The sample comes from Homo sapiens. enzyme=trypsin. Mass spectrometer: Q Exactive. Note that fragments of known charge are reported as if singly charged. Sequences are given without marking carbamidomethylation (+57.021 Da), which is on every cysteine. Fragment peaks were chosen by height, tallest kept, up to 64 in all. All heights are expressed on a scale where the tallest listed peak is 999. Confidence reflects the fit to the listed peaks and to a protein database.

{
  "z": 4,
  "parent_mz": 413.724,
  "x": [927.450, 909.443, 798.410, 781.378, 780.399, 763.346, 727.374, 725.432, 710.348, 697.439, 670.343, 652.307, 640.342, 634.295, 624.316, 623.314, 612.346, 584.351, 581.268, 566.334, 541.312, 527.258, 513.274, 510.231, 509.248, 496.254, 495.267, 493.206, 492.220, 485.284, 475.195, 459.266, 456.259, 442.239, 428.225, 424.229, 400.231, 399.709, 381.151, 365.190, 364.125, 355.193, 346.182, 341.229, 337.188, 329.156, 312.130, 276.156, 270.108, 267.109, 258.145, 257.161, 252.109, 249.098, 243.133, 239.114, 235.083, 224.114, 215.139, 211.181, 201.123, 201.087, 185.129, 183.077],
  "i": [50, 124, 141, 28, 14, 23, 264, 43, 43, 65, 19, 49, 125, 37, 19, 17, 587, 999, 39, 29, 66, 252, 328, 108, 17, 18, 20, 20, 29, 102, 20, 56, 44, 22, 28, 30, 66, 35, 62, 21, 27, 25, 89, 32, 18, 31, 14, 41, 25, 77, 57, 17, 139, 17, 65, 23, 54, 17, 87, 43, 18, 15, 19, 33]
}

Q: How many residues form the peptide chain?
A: Residue count: 15.

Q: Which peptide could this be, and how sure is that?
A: AIRDGVIEASINHEK, 0.99

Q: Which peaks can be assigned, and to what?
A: 276.16 is y2, 527.26 is y4, 640.34 is y5, 727.37 is y6, 243.13 is y6^3, 798.41 is y7, 399.71 is y7^2, 927.45 is y8, 185.13 is b2, 341.23 is b3, 456.26 is b4, 513.27 is b5, 612.35 is b6, 725.43 is b7, 258.15 is y2-H2O, 509.25 is y4-H2O, 510.23 is y4-NH3, 623.31 is y5-NH3, 710.35 is y6-NH3, 780.40 is y7-H2O, 781.38 is y7-NH3, 909.44 is y8-H2O, 495.27 is b5-H2O, 496.25 is b5-NH3, 485.28 is a5, 584.35 is a6, 697.44 is a7, 183.08 is int(EA-H2O), 201.09 is int(EA), 201.12 is int(SI), 224.11 is int(NH-CO), 239.11 is int(HE-CO), 249.10 is int(HE-H2O), 252.11 is int(NH), 267.11 is int(HE), 329.16 is int(RDG), 381.15 is int(NHE), 428.23 is int(RDGV), 442.24 is int(IRDG)